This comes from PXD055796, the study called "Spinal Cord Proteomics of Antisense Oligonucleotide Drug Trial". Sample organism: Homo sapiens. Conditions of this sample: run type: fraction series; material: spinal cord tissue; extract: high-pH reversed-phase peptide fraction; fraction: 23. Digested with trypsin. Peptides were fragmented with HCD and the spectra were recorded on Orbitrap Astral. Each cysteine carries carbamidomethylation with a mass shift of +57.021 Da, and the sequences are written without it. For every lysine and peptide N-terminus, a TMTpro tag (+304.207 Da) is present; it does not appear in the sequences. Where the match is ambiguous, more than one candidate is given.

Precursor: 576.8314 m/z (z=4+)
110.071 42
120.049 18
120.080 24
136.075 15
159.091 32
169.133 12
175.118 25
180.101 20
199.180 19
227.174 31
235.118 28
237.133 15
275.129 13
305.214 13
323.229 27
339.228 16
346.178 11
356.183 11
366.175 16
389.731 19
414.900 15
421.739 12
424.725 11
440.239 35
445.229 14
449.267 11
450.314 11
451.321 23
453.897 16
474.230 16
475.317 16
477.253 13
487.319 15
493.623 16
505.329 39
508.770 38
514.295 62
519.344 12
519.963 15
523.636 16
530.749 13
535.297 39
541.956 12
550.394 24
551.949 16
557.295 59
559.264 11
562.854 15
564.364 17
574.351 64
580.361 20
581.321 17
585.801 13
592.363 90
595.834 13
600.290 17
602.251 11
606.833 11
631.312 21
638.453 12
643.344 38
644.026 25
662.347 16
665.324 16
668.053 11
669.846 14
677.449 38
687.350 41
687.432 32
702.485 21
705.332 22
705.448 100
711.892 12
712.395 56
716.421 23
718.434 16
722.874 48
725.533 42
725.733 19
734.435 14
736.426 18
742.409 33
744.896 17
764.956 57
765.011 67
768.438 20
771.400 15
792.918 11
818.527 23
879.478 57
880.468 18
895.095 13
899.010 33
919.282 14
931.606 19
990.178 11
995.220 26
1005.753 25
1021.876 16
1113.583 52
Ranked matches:
- LSSLIILM(+15.99)PHHVEPLER (99%)
Elemental formula: C98[13C]7H175N25[15N]2O28S; Mass error: -1.4 ppm; Intensity explained: 39%; From protein: Serpin H1 (SERPINH1, P50454); Location: 264-280; Residues the ladder does not order: L1-S2, L7-M8, P14-E16
Explained peaks:
- 110.071: imm H
- 175.118: y1
- 305.214: cleaved tag
- 366.175: HVE internal
- 440.239: y7++
- 487.319: b2-H2O
- 505.329: b2
- 508.770: y8++
- 514.295: y4
- 557.295: y9++
- 564.364: a3
- 574.351: b3-H2O
- 592.363: b3
- 600.290: PHHVE internal
- 643.344: y5
- 677.449: a4
- 687.350: y11++
- 687.432: b4-H2O
- 705.448: b4
- 742.409: y6
- 818.527: b5
- 879.478: y7
- 931.606: b6
- 1113.583: y9